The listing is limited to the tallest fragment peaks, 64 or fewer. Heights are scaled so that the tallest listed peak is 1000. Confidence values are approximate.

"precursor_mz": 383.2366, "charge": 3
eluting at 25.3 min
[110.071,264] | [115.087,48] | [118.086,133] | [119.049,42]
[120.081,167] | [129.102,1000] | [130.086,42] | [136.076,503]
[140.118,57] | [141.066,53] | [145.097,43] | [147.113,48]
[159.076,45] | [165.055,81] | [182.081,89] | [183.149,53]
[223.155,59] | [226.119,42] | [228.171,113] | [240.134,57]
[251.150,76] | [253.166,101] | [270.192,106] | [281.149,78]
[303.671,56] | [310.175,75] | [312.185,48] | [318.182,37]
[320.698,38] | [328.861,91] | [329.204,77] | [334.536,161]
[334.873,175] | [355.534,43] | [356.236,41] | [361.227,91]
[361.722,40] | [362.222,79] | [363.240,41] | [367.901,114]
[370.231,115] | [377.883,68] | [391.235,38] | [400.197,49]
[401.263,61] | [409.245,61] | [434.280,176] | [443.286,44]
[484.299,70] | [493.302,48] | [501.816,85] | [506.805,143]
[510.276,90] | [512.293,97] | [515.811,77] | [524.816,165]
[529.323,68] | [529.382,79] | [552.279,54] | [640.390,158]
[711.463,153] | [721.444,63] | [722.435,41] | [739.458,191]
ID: LRNQKVKYV
Posterior probability: 0.99
Alternatives: -
Molecular formula: C52H90N16O13 | Bonds covered: 6 of 8 | Source protein: Amine oxidase [flavin-containing] B (MAOB, P27338) | Location: 46-54 | Order taken from the database: L1-R2, N3-Q4
Labelled peaks: [(118.086, "y1"), (281.149, "y2"), (409.245, "y3"), (270.192, "b2"), (512.293, "b4"), (640.390, "b5"), (320.698, "b5++"), (739.458, "b6"), (370.231, "b6++"), (434.280, "b7++"), (515.811, "b8++"), (391.235, "y3-H2O"), (253.166, "b2-NH3"), (312.185, "b5-NH3++"), (721.444, "b6-H2O"), (722.435, "b6-NH3"), (361.227, "b6-H2O++"), (361.722, "b6-NH3++"), (506.805, "b8-H2O++"), (356.236, "a3"), (484.299, "a4"), (711.463, "a6"), (136.076, "immonium Y")]

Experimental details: This sample is of Homo sapiens origin. Conditions of this sample: extract: HLA-I bound peptides (immunoprecipitation). Which protease was used? None; the peptides were measured undigested. Fragment spectra were generated by HCD and measured on Orbitrap Fusion Lumos.